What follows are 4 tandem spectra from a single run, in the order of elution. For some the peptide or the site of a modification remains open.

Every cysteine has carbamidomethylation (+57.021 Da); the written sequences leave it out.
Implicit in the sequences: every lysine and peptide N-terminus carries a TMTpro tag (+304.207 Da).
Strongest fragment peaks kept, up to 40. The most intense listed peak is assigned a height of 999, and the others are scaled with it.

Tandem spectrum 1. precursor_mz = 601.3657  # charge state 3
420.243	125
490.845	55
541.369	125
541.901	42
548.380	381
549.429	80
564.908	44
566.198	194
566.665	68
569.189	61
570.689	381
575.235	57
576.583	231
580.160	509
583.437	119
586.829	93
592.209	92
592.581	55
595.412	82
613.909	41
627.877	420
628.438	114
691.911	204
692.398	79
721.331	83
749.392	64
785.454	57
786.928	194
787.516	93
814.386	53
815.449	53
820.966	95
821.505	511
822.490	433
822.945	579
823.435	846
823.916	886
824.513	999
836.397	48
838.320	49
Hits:
1) DTAETKPK (0.99)
Mods: only the fixed ones; Intensity explained: 13%
Peaks accounted for:
548.380 → y2
490.845 → y3^2
541.369 → y4^2
420.243 → b1
627.877 → b6^2

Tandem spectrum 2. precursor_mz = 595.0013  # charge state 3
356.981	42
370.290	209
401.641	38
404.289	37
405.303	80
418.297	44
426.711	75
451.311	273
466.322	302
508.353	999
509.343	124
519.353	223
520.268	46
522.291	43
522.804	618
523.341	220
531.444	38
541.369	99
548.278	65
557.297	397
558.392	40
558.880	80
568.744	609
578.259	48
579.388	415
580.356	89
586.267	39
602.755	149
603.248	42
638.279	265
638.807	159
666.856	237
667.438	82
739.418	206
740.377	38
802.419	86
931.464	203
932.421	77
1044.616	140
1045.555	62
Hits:
1) LTPGEELCAGK (0.99)
Mods: only the fixed ones; Intensity explained: 33%
Peaks accounted for:
451.311 → y1
508.353 → y2
579.388 → y3
739.418 → y4
418.297 → b1
519.353 → b2
1044.616 → b7

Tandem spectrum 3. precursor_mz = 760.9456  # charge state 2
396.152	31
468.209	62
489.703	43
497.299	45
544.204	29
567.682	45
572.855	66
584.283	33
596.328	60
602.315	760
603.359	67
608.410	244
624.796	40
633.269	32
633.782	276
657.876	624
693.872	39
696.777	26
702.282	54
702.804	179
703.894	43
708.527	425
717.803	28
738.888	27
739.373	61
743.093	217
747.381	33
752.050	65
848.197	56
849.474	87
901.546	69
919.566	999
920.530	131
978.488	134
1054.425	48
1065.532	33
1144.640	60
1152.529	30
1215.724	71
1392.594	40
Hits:
1) TLLSSIPGAAVTS (0.60)
Peaks accounted for:
602.315 → y7
919.566 → b6
1215.724 → b10
584.283 → y7-H2O
901.546 → b6-H2O

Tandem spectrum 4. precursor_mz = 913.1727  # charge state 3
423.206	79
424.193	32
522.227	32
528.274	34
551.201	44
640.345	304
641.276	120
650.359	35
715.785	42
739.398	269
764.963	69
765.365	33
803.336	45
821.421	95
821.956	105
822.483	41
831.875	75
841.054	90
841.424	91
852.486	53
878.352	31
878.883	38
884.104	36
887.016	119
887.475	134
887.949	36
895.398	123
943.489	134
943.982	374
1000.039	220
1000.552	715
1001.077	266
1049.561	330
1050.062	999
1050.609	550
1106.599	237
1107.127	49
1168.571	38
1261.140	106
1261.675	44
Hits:
1) VVTPAEAAAEADVIMILVPDPIQA (0.60)
Peaks accounted for:
640.345 → y6
739.398 → y7
852.486 → y8

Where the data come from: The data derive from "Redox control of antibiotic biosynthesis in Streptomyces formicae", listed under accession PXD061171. Material from Streptomyces formicae was analysed. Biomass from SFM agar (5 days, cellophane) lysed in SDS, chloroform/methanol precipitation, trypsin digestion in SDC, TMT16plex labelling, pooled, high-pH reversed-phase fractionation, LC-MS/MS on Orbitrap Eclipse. Sample details: material: whole-cell biomass; medium: SFM agar; time: 5 days growth. The proteins had been digested by trypsin. Mass spectrometer: Orbitrap Eclipse. Fragmentation method: CID.